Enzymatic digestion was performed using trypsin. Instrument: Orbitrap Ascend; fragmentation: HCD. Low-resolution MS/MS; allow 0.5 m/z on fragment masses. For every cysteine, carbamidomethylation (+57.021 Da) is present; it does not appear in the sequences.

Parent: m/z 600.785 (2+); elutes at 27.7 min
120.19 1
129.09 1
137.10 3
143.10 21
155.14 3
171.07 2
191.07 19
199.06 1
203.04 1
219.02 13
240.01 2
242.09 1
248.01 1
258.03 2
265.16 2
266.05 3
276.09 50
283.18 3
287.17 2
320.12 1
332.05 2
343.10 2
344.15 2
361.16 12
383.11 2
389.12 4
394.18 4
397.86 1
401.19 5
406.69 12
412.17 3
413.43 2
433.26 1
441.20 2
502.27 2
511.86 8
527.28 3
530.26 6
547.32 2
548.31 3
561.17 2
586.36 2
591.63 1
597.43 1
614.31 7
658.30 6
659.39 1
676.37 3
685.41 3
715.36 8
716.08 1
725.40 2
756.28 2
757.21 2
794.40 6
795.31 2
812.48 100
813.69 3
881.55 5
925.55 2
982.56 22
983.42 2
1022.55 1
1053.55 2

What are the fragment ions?
137.10 (y1-H2O+); 155.14 (y1+); 191.07 (a2+); 219.02 (b2+); 258.03 (b3-H2O+); 266.05 (y2-NH3+); 276.09 (b3+); 283.18 (y2+); 361.16 (a4+); 389.12 (b4+); 394.18 (y3-H2O+); 406.69 (y7++); 412.17 (y3+); 527.28 (y4+); 614.31 (y5+); 715.36 (y6+); 794.40 (y7-H2O+); 812.48 (y7+); 925.55 (y8+); 982.56 (y9+); 983.42 (y9+ isotope)

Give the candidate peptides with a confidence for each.
SMGLPTSDEQK(+8.01)
Probability correct: 99%
Alternative assignments: none

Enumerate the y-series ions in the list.
y1, y2, y3, y4, y5, y6, y7, y8 and y9.

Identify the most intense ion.
What appears at m/z 812.48 is y7+, namely the last 7 residues (PTSDEQK), charge 1+.